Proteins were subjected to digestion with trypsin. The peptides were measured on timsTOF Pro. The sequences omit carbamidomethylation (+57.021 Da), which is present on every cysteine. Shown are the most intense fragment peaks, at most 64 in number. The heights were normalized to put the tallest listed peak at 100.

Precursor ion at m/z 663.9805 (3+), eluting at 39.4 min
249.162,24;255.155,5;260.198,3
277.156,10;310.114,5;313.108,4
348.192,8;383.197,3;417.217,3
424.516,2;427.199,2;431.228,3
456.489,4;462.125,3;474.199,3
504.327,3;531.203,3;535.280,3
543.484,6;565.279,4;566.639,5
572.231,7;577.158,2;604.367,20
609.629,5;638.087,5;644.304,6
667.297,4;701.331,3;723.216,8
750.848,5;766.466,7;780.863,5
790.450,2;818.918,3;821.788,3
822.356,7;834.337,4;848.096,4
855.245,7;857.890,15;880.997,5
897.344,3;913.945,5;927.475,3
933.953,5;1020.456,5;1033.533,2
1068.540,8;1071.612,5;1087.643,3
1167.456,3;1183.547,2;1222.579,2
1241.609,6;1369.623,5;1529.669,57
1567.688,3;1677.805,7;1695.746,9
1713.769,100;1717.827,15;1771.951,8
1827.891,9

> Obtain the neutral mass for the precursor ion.
Mass (neutral) 1988.920 Da, computed as (m/z − 1.00728) × 3.

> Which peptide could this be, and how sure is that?
YIALCEGDDYWTDKLK 99%

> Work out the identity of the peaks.
1713.769 (y14+), 1529.669 (y12+), 249.162 (a2+), 604.367 (y5+), 277.156 (b2+), 1695.746 (y14-H2O+), 1068.540 (y8+), 348.192 (b3+), 913.945 (y15++), 1369.623 (y11+), 609.629 (y15+++), 260.198 (y2+), 1222.579 (y10-H2O+), 1183.547 (y9+), 790.450 (y6+)